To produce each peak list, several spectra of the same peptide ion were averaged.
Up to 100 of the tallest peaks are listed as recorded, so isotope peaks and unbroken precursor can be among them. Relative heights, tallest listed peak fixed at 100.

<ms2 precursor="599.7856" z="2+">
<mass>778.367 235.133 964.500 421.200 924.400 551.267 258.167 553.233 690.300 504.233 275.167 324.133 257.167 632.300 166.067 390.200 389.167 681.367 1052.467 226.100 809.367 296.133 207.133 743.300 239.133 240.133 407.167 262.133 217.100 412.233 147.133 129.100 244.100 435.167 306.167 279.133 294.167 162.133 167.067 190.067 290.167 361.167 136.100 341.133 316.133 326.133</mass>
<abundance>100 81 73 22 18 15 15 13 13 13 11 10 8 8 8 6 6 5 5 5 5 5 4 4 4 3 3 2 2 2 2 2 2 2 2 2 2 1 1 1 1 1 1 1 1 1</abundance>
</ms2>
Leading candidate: PHWPQYDQK, 99%
Molecular formula: C56H75N15O15
Bond coverage: 5 of 8
Order taken from the database: H2-W3, P4-Y6
Peak assignments:
y6 778.367
b3 421.200
b7 924.400
y8^2 551.267
y2 275.167
y3 390.200
b8 1052.467
b6 809.367
b2-H2O 217.100
y1-H2O 129.100

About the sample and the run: The sample is from Rattus norvegicus. The fragments were produced by CID.